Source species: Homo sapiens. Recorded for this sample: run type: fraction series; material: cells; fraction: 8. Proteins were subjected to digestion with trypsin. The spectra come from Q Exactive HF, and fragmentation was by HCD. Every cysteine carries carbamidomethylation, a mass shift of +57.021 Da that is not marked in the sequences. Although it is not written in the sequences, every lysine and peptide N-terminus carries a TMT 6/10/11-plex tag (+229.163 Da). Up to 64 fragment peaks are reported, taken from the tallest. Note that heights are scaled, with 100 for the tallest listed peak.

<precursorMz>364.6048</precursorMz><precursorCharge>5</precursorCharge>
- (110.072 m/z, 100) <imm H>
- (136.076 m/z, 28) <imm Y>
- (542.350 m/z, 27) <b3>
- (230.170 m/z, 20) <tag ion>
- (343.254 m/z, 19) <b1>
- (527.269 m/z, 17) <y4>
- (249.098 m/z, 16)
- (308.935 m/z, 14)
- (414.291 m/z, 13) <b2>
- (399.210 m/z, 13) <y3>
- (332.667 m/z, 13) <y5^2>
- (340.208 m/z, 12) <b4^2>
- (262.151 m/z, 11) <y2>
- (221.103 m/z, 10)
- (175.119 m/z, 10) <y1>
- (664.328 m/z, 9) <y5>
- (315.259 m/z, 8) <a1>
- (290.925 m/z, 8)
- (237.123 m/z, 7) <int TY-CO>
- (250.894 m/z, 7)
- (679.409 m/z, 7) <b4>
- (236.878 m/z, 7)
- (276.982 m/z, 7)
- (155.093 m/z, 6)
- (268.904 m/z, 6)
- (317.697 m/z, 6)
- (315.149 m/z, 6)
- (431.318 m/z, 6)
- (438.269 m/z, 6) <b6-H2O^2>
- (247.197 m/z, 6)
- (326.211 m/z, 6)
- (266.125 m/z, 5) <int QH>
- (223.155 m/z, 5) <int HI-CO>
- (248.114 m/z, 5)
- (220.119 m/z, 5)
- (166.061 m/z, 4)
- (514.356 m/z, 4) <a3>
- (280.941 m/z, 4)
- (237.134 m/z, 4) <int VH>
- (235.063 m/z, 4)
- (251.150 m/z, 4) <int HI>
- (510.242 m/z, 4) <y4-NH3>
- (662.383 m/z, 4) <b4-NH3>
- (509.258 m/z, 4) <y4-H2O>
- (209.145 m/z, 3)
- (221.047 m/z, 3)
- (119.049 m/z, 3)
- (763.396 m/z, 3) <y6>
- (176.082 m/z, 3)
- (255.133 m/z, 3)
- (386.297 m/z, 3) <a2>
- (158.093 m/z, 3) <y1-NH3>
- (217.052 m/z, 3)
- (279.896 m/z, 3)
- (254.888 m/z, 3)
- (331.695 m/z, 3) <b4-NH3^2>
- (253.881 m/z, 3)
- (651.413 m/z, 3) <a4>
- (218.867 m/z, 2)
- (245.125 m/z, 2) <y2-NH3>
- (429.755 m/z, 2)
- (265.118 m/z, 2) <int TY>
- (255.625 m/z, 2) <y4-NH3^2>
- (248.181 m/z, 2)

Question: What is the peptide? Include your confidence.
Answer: LAQHITYVHQHSR
Estimated confidence: high, 99%

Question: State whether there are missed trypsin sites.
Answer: No site was missed.